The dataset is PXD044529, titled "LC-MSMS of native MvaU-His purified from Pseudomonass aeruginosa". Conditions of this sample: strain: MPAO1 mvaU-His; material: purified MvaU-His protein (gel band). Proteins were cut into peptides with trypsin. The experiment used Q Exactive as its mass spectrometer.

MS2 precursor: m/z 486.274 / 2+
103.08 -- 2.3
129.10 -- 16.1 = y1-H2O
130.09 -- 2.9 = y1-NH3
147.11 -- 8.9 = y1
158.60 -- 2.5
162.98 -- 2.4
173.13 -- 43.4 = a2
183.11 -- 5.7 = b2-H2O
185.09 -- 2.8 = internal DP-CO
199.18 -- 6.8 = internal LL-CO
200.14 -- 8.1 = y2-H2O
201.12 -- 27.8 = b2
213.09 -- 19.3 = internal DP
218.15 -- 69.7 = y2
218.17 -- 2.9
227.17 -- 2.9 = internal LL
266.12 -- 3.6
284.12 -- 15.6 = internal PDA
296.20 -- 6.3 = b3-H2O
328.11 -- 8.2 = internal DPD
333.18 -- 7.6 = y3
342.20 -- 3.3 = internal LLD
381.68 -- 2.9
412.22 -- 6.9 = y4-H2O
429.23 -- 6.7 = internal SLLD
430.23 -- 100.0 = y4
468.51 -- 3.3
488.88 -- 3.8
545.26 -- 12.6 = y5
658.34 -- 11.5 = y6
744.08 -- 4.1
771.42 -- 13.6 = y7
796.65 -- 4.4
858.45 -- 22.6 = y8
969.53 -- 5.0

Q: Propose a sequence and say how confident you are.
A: ISLLDPDAK
How sure: very strong, 99%